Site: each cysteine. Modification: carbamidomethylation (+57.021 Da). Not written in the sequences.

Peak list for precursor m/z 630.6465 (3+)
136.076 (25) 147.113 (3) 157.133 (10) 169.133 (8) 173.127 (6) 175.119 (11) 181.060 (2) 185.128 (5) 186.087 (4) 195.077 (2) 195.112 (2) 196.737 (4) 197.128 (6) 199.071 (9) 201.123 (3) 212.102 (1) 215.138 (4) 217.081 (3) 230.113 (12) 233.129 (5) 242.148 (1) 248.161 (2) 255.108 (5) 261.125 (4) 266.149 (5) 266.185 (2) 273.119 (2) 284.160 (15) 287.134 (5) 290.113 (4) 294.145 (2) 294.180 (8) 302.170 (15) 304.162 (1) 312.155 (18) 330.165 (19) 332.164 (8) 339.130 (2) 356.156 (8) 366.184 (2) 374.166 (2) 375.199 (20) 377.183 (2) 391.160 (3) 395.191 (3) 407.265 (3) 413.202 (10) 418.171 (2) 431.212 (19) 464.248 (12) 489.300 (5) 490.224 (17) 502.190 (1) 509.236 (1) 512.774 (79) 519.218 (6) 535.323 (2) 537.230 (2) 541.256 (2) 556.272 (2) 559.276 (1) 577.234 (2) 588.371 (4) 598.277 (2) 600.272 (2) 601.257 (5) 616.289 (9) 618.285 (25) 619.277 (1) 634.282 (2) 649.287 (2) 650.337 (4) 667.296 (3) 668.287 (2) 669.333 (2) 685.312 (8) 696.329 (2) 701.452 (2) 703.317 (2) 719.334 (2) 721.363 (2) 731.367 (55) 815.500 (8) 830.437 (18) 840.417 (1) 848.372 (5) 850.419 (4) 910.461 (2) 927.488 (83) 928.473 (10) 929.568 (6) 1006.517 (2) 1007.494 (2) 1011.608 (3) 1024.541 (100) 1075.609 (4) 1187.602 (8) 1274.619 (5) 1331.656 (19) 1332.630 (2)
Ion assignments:
* 175.119 = y1
* 304.162 = y2
* 375.199 = y3
* 490.224 = y4
* 618.285 = y5
* 731.367 = y6
* 366.184 = y6(2+)
* 830.437 = y7
* 927.488 = y8
* 464.248 = y8(2+)
* 1024.541 = y9
* 512.774 = y9(2+)
* 1187.602 = y10
* 1331.656 = y12
* 217.081 = b2
* 330.165 = b3
* 431.212 = b4
* 559.276 = b5
* 616.289 = b6
* 703.317 = b7
* 287.134 = y2-NH3
* 600.272 = y5-H2O
* 601.257 = y5-NH3
* 910.461 = y8-NH3
* 721.363 = y13-H2O(2+)
* 199.071 = b2-H2O
* 312.155 = b3-H2O
* 413.202 = b4-H2O
* 541.256 = b5-H2O
* 598.277 = b6-H2O
* 685.312 = b7-H2O
* 848.372 = b8-H2O
* 302.170 = a3
* 169.133 = internal PV-CO
* 173.127 = internal SI-CO
* 186.087 = internal QG
* 195.112 = internal PP
* 197.128 = internal PV
* 201.123 = internal SI
* 212.102 = internal TQ-H2O
* 215.138 = internal IT
* 230.113 = internal TQ
* 233.129 = internal YP-CO
* 242.148 = internal LQ
* 255.108 = internal QGS-H2O
* 261.125 = internal YP
* 273.119 = internal QGS
* 294.180 = internal PPV
* 374.166 = internal TQGS
* 407.265 = internal PPVL
* 535.323 = internal PPVLQ
* 136.076 = imm(Y)
Leading candidate: [Acetyl]-SSITQGSYPPVLQDAER, probability 99%
Molecular formula: C81H128N22O30; Matched intensity: 80%; Bonds covered: 15 of 16; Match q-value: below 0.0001; Protein: Glutathione synthetase (SMACR_05364, A0A8S8ZJJ5); Protein positions: 2-18; Protein's organism: Sordaria macrospora; Observed mass: 1888.918 Da

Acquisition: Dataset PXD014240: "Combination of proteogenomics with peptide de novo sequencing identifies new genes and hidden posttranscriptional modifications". The sample was sourced from Sordaria macrospora. The sample: strain: R19027 (wild type); genotype: wild type; genome: PRJNA391581; material: mycelium; time: 7 days; medium: BMM liquid medium; method: trypsin digestion, pH 8. The peptides come from proteins digested with trypsin.